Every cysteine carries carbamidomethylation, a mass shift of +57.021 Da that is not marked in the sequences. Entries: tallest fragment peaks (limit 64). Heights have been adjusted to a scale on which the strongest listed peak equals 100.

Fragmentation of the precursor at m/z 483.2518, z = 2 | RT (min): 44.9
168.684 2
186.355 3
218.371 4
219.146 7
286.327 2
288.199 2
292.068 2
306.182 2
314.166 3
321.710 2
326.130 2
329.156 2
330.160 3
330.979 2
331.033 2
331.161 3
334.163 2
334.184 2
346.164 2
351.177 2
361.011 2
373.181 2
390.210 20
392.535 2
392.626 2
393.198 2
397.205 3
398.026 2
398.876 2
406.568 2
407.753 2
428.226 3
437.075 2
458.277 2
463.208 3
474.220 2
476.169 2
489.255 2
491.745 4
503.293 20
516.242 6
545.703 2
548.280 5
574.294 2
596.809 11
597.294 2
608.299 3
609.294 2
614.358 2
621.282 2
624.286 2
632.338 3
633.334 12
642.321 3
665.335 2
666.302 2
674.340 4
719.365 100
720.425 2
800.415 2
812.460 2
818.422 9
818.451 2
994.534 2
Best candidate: none found
Precursor neutral mass: 964.489 Da

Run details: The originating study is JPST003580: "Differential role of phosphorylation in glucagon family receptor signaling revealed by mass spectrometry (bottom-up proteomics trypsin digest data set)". Organism of origin: Homo sapiens. The sample: strain: FreeStyle 293-F; material: cells; treatment: vehicle (DMSO); time: 10 min. Digested with trypsin.